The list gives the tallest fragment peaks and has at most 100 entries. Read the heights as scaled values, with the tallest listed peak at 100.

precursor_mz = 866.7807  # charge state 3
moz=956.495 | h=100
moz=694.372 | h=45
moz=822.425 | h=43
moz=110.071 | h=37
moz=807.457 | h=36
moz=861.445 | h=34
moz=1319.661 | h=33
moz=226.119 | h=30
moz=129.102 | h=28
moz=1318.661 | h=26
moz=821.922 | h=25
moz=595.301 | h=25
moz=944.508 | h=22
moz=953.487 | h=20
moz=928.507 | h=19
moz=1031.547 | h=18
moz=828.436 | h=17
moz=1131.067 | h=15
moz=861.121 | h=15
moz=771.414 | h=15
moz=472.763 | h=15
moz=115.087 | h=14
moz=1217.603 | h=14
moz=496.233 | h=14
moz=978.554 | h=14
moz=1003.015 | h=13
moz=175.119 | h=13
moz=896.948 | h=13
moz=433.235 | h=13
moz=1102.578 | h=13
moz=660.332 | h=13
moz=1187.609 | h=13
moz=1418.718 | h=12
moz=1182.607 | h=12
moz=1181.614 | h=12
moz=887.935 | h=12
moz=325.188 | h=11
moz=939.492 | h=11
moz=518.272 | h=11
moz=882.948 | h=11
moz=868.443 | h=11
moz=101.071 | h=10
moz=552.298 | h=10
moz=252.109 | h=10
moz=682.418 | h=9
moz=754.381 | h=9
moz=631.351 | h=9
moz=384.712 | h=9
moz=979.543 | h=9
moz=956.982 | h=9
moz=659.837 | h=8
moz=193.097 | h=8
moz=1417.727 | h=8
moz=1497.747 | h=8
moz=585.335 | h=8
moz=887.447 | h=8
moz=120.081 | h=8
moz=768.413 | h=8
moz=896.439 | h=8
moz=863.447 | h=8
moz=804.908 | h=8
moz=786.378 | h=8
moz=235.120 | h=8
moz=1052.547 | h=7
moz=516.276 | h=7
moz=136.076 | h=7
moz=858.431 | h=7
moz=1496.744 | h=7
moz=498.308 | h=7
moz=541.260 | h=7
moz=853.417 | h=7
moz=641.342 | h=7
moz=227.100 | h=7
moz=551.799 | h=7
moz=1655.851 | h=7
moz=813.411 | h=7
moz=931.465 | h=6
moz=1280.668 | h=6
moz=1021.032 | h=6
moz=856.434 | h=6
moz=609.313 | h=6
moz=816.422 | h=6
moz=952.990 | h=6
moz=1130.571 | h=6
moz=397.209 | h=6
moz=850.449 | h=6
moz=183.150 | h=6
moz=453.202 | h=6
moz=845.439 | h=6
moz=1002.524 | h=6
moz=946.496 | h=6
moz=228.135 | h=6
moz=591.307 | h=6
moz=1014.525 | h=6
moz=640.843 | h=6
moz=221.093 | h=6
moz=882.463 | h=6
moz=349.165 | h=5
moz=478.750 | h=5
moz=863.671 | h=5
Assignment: LREVSWGQPQVTDASHLVVFCAR
Estimated confidence: high
Mods: none | Theoretical neutral mass: 2597.3173 Da | Intensity explained: 62% | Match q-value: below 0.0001 | From protein: Nitroreductase (Amuc_1440, B2UKY9) | Protein positions: 65-87 | Taxon: Akkermansia muciniphila | Precursor neutral mass: 2597.320 Da | Order not fixed by the main ion series: L1-V4, P9-Q10, C21-A22
Ions assigned: 175.119 -> y_1+; 349.165 -> y_3+; 496.233 -> y_4+; 595.301 -> y_5+; 694.372 -> y_6+; 807.457 -> y_7+; 944.508 -> y_8+; 472.763 -> y_8++; 1031.547 -> y_9+; 516.276 -> y_9++; 1102.578 -> y_10+; 551.799 -> y_10++; 1217.603 -> y_11+; 609.313 -> y_11++; 1318.661 -> y_12+; 659.837 -> y_12++; 1417.727 -> y_13+; 821.922 -> y_15++; 498.308 -> b_4+; 585.335 -> b_5+; 771.414 -> b_6+; 828.436 -> b_7+; 956.495 -> b_8+; 478.750 -> b_8++; 1181.614 -> b_10+; 591.307 -> b_10++; 1280.668 -> b_11+; 640.843 -> b_11++; 1496.744 -> b_13+; 896.439 -> b_16++; 952.990 -> b_17++; 1002.524 -> b_18++; 1014.525 -> y_9-NH3+; 813.411 -> y_15-NH3++; 754.381 -> b_6-NH3+; 518.272 -> b_9-H2O++; 887.447 -> b_16-H2O++; 887.935 -> b_16-NH3++; 226.119 -> internal QP; 228.135 -> internal QV; 325.188 -> internal PQV; 541.260 -> internal PQVTD; 101.071 -> immonium Q; 110.071 -> immonium H; 120.081 -> immonium F; 641.342 -> b_11++ isotope; 822.425 -> y_15++ isotope; 896.948 -> b_16++ isotope; 1182.607 -> b_10+ isotope; 1319.661 -> y_12+ isotope; 1497.747 -> b_13+ isotope

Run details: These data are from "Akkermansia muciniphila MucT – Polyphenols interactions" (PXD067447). Organism(s): Akkermansia muciniphila ATCC BAA-835. Sample conditions: strain: MucT (ATCC BAA-835); material: cells; medium: basal medium; treatment: vehicle control; time: 21 h. The digest was prepared with trypsin. The spectra come from Orbitrap Exploris 480, and fragmentation was by HCD.